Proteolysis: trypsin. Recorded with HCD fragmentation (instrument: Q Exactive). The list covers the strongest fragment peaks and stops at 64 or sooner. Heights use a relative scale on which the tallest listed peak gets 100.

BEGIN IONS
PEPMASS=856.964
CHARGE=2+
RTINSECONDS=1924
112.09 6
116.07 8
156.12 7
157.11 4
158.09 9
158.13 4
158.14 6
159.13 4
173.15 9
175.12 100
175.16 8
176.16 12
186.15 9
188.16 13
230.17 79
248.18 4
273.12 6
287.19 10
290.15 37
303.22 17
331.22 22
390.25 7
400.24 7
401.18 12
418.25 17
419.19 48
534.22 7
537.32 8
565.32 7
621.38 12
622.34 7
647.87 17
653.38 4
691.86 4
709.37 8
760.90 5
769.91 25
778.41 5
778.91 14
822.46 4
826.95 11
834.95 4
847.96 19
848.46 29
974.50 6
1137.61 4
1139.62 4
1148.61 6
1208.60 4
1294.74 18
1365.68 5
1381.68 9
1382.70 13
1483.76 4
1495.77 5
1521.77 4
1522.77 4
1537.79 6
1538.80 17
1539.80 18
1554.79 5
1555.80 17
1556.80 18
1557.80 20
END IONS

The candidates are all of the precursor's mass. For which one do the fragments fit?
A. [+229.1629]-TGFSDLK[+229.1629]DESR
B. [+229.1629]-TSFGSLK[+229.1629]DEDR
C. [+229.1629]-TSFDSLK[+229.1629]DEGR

The answer is [+229.1629]-TSFGSLK[+229.1629]DEDR, option B.

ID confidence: almost certain, 99%
Matched peaks: 112.09 R-17 immonium; 157.11 y1-18; 158.09 y1-17; 175.12 y1; 230.17 cleaved tag; 273.12 y2-17; 290.15 y2; 303.22 a1; 331.22 b1; 390.25 a2; 400.24 b2-18; 401.18 y3-18; 418.25 b2; 419.19 y3; 534.22 y4; 537.32 a3; 565.32 b3; 622.34 b4; 647.87 b8^2+; 691.86 y10^2+; 709.37 b5; 760.90 b10-18^2+; 769.91 b10^2+; 822.46 b6; 847.96 precursor-18^2+; 848.46 precursor-18^2+ isotope; 1148.61 y8; 1294.74 b8; 1365.68 y10-17; 1382.70 y10; 1521.77 b10-17; 1522.77 b10-17 isotope; 1538.80 b10; 1539.80 b10 isotope